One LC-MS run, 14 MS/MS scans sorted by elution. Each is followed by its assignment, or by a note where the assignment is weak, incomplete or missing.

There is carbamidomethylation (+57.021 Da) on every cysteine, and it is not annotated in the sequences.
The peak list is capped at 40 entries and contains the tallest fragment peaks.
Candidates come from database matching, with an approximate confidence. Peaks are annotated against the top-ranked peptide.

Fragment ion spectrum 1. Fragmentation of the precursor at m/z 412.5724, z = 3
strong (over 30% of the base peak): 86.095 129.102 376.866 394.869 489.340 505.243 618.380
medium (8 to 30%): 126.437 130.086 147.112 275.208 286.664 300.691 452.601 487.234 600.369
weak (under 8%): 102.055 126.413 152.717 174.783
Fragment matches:
86.095 L/I immonium
102.055 E immonium
129.102 y1-H2O
130.086 y1-NH3
147.112 y1
275.208 y2
300.691 y5-H2O^2
487.234 b4-H2O
489.340 y4
505.243 b4
600.369 y5-H2O
618.380 y5
Peptide candidates:
#1 M[+15.9949]KQTLETLKK 95%
Monoisotopic mass: 1234.6955 Da; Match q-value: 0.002; Residues the ladder does not order: M1-T4, T7-L8

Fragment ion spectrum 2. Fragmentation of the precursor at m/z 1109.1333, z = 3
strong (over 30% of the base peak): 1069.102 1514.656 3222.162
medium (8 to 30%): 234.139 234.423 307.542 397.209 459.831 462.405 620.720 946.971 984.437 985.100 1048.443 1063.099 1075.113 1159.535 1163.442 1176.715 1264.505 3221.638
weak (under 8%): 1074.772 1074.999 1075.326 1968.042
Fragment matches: none made
Peptide candidates: not identified

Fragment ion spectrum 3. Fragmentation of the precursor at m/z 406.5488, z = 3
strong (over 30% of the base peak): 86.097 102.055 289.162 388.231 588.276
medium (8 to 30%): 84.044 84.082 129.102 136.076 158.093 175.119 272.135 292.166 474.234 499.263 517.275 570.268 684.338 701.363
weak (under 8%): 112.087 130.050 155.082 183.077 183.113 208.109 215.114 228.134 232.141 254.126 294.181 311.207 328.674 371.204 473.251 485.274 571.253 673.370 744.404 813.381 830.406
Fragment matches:
84.044 E-H2O immonium
86.097 L/I immonium
102.055 a1
112.087 R-NH3 immonium
158.093 y1-NH3
175.119 y1
183.077 b2-H2O
215.114 y2-NH3
232.141 y2
328.674 b6^2
473.251 y8^2
Peptide candidates:
#1 EAARDIDTLGR via the M+1 peak 75%

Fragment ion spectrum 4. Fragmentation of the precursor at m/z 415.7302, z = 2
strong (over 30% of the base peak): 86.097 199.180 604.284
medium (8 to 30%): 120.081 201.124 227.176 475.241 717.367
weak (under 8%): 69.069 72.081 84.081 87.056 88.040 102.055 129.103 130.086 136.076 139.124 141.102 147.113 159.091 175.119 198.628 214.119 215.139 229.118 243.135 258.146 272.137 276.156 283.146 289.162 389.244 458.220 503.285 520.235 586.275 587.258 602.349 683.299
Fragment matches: none made
Peptide candidates: none found

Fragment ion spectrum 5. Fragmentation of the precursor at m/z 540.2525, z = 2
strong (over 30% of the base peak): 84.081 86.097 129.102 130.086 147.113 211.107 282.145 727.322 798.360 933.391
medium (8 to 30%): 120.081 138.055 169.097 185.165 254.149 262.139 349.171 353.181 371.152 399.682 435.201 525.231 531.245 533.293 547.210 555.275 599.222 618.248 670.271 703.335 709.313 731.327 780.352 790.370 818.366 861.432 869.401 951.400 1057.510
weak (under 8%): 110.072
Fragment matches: none made
Peptide candidates: no peptide assigned

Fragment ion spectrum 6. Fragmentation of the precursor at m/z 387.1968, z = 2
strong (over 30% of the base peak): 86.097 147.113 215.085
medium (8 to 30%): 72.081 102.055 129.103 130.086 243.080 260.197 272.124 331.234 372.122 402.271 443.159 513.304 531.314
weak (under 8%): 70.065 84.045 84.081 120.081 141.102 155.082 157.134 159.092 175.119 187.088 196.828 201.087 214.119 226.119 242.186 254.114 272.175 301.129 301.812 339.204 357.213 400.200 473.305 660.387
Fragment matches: none made
Peptide candidates: no peptide assigned

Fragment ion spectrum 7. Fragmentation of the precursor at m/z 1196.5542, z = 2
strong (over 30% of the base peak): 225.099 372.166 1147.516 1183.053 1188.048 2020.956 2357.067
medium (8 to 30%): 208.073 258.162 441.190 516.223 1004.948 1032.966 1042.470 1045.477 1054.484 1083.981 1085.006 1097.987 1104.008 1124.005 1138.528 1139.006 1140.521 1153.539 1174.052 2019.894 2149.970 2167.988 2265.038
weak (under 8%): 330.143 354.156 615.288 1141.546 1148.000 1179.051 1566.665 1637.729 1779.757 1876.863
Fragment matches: none made
Peptide candidates: not identified

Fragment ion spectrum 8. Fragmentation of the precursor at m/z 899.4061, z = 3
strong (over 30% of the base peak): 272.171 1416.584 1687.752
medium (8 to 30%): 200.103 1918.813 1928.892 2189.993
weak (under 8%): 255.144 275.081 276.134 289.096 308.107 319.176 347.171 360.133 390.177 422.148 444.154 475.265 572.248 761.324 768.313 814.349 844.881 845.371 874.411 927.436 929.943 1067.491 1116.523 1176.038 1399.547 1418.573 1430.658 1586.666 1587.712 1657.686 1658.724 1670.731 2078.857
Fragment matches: none made
Peptide candidates: unidentified

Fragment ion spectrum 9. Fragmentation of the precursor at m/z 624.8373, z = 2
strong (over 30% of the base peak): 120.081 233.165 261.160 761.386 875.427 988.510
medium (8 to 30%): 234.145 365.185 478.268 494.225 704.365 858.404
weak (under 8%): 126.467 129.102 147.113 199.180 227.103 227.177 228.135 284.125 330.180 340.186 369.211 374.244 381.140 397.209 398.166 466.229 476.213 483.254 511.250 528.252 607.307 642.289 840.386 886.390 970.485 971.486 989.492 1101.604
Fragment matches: none made
Peptide candidates: no peptide assigned

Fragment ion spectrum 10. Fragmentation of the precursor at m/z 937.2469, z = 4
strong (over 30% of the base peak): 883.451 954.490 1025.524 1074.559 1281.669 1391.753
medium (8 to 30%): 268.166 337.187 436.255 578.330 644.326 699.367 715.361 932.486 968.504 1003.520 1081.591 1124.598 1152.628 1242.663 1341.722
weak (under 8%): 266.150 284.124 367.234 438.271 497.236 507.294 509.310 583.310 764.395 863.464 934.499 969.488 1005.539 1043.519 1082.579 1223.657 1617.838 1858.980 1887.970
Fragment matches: none made
Peptide candidates: none found

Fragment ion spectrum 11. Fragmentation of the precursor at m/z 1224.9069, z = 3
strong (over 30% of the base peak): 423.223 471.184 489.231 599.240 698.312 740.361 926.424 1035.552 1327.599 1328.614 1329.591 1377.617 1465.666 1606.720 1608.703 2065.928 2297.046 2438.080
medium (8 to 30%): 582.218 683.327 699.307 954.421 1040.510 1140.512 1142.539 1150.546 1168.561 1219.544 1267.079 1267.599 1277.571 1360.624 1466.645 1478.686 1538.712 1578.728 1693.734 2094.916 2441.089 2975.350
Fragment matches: none made
Peptide candidates: none found

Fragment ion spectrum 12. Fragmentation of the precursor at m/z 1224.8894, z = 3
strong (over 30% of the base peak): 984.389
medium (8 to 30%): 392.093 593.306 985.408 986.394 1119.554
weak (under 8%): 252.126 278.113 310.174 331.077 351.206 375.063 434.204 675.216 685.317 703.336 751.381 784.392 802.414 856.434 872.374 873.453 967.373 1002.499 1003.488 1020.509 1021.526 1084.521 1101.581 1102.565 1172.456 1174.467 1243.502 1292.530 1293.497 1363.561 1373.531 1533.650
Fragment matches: none made
Peptide candidates: not identified

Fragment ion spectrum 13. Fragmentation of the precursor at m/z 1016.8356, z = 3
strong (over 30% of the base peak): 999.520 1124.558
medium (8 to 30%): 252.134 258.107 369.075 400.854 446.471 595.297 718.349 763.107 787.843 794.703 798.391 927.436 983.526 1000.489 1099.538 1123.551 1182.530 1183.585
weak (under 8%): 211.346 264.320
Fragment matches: none made
Peptide candidates: unknown

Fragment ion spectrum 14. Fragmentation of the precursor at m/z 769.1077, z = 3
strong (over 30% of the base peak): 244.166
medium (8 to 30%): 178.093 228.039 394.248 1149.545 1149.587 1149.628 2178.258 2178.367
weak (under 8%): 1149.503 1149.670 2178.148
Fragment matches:
244.166 y2
Peptide candidates:
#1 EAGIQGLTLLKNEGSILPINPK 60%

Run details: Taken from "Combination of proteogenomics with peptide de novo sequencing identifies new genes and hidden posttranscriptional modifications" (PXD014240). This one is from Sordaria macrospora. Experimental condition: strain: R19027 (wild type); genotype: wild type; genome: PRJNA391581; material: mycelium; time: 7 days; medium: BMM liquid medium; method: trypsin digestion, pH 8. The enzyme used for digestion was trypsin.